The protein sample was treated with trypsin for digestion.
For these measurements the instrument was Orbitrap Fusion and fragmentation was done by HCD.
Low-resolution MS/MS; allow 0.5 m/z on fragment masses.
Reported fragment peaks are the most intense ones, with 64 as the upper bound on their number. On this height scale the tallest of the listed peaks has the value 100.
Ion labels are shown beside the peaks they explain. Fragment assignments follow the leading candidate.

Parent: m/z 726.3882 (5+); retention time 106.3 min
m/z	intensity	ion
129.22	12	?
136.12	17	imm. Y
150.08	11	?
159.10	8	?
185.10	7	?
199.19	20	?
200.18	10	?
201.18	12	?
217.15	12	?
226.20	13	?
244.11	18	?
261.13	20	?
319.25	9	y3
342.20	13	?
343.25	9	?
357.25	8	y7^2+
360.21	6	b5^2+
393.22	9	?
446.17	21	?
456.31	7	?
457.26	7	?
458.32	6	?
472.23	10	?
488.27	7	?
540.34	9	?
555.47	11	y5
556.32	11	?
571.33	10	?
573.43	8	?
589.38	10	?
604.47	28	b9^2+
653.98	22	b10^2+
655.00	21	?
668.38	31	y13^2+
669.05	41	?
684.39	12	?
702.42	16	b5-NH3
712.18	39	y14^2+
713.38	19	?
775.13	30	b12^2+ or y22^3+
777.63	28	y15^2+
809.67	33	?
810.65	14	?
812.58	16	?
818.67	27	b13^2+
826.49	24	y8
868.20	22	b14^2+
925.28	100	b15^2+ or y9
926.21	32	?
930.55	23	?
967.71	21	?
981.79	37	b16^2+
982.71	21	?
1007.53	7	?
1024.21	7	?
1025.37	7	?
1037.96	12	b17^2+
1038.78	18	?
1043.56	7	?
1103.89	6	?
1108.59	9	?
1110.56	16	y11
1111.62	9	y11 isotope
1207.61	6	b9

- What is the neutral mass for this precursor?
  Applying (m/z − 1.00728) × 5 yields 3626.905 Da.

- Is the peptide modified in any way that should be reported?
  No, none.

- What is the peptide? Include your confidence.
  YRRNELFLDVLESVNLLMSPQGQVLSAHVSGR (0.99)